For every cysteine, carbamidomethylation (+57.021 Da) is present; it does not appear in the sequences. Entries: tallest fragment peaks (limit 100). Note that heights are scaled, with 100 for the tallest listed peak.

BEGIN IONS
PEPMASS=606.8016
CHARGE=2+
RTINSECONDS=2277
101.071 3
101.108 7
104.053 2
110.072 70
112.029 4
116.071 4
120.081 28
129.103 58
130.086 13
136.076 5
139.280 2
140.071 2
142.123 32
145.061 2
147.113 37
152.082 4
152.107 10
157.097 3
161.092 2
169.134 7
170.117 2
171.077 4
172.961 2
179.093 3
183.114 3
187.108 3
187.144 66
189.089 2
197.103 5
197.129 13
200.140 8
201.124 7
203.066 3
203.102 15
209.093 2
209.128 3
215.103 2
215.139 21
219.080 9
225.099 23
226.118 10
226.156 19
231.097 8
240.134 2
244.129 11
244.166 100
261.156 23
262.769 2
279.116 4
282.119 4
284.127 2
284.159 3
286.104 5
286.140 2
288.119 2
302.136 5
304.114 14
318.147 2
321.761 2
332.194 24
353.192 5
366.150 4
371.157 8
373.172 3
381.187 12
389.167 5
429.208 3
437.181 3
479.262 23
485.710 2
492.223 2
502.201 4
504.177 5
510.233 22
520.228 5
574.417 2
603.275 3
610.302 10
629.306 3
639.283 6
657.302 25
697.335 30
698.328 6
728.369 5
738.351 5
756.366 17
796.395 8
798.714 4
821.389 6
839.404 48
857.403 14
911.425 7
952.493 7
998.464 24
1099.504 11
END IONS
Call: ITSDVSMFANK (prob. 99%)
Theoretical neutral mass: 1211.5856 Da
Mass error: +2.5 ppm
Intensity explained: 42%
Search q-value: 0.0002
Identified fragments: 147.11 y1, 261.16 y2, 332.19 y3, 479.26 y4, 610.30 y5, 697.34 y6, 796.40 y7, 911.43 y8, 998.46 y9, 1099.50 y10, 215.14 b2, 129.10 y1-H2O, 130.09 y1-NH3, 244.13 y2-NH3, 197.13 b2-H2O, 284.16 b3-H2O, 187.14 a2, 284.13 internal-SDV-H2O, 286.10 internal-TSD-H2O, 302.14 internal-SDV, 304.11 internal-TSD, 318.15 internal-VSM, 366.15 internal-SMF, 389.17 internal-SDVS, 101.11 imm. K, 104.05 imm. M, 120.08 imm. F
Another precursor seems to contribute: HSGVEFVTIPK, 2+, precursor 607.33. Ions: 225.10 b2, 244.17 y2, 282.12 b3, 381.19 b4, 510.23 b5, 657.30 b6, 756.37 b7

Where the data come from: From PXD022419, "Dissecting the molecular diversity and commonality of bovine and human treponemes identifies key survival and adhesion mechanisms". Recorded for this sample: organism: Treponema pedis; material: cell pellet. Protein cleavage by trypsin. Source instrument: Q Exactive.